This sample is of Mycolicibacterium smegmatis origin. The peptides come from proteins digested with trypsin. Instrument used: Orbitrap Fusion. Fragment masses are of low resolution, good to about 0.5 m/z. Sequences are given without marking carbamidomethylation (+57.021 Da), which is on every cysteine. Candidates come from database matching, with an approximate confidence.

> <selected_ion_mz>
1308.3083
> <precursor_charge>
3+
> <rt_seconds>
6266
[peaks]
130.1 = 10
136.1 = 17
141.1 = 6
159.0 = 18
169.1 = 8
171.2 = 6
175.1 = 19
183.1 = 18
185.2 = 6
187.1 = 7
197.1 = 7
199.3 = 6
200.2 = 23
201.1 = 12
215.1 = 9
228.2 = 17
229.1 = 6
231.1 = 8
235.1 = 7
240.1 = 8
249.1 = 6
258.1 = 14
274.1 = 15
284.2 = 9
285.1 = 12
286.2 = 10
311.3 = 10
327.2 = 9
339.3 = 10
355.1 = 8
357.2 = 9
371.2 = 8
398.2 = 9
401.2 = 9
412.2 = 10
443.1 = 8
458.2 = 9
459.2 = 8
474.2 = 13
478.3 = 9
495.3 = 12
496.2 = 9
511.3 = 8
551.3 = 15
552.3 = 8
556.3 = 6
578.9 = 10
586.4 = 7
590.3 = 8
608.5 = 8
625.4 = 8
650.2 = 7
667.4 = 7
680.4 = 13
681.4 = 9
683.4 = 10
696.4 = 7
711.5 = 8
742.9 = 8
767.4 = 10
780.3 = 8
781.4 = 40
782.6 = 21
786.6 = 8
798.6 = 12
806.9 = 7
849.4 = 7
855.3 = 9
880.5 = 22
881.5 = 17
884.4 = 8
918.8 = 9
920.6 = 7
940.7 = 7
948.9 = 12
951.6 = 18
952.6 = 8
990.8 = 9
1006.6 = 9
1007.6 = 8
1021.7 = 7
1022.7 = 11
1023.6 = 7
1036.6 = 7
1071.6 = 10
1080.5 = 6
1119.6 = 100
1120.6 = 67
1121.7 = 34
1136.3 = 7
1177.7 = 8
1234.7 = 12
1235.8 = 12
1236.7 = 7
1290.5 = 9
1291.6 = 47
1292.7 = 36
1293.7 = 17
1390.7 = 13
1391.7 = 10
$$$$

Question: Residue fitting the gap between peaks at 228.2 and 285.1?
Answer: A residue mass of 57.0, that of glycine (G), matches the observed gap of 56.9.

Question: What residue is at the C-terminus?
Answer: Arginine (R)

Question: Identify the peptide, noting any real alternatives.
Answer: QVGLDTAIAHGMLTM[+15.9949]GLGGGYVTSWVGDPAAVTEYNVR [0.90]; else QVGLDTAIAHGM[+15.9949]LTMGLGGGYVTSWVGDPAAVTEYNVR [0.10]
The fragments leave the site open.

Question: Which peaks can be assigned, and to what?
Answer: imm(Y) at 136.1, imm(W) at 159.0, y1 at 175.1, a2 at 200.2, b2 at 228.2, y2 at 274.1, b3 at 285.1, y3-NH3 at 371.2, b4 at 398.2, b5-H2O at 495.3, y4 at 551.3, y4 13C at 552.3, a6 at 586.4, b7-H2O at 667.4, y5 at 680.4, y6 at 781.4, y6 13C at 782.6, b16++ at 806.9, y7 at 880.5, b19++ at 920.6, b20++ at 948.9, y8 at 951.6, y8 13C at 952.6, b10 at 1006.6, y9 at 1022.7, y9 13C at 1023.6, y10 at 1119.6, y10 13C at 1120.6, b12-NH3 at 1177.7, y11 at 1234.7, y12 at 1291.6, y12 13C at 1292.7, y13 at 1390.7

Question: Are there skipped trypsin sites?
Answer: It has none.